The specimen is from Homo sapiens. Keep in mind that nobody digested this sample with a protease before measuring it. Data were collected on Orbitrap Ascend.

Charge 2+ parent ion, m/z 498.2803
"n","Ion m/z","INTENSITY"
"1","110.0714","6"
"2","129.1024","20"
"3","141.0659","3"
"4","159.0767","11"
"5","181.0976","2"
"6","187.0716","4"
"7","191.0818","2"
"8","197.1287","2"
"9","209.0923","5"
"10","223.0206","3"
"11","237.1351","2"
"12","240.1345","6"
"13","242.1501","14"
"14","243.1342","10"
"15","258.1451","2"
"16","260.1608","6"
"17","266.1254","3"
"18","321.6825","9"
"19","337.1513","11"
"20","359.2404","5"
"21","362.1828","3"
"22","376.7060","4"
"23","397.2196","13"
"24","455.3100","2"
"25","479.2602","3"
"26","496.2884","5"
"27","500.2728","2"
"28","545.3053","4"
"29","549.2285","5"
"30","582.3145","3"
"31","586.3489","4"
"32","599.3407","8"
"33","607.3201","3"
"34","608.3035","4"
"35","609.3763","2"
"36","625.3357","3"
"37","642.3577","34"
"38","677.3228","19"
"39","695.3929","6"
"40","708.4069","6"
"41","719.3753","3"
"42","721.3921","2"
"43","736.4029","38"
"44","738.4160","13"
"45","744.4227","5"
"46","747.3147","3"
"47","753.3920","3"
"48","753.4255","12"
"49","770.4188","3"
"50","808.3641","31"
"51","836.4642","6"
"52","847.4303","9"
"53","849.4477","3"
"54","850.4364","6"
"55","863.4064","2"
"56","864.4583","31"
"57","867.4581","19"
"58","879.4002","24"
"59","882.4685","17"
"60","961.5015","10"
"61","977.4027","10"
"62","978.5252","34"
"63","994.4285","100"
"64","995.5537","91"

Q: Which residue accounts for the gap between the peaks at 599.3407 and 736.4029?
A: The gap comes to 137.0622. The residue that fits is histidine (H), residue mass 137.0589.

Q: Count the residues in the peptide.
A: The peptide is 8 residues long.

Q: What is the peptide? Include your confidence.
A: KEEIVHQL
Estimated confidence: confident
Could also be: n/a

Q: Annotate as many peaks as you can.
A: H immonium (110.0714), b2-H2O (240.1345), y2-H2O (242.1501), y2-NH3 (243.1342), b2 (258.1451), y2 (260.1608), y3 (397.2196), y4-NH3 (479.2602), y4 (496.2884), b4 (500.2728), b5-NH3 (582.3145), b5 (599.3407), y5 (609.3763), a6 (708.4069), b6-NH3 (719.3753), y6-NH3 (721.3921), b6 (736.4029), y6 (738.4160), a7 (836.4642), b7-NH3 (847.4303), y7-H2O (849.4477), y7-NH3 (850.4364), b7 (864.4583), y7 (867.4581), prec (995.5537)

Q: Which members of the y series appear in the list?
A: y2, y3, y4, y5, y6 and y7.

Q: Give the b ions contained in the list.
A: b2, b4, b5, b6 and b7.

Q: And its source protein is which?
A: Adenylate kinase isoenzyme 6 (AK6, Q9Y3D8), residues 137 to 144.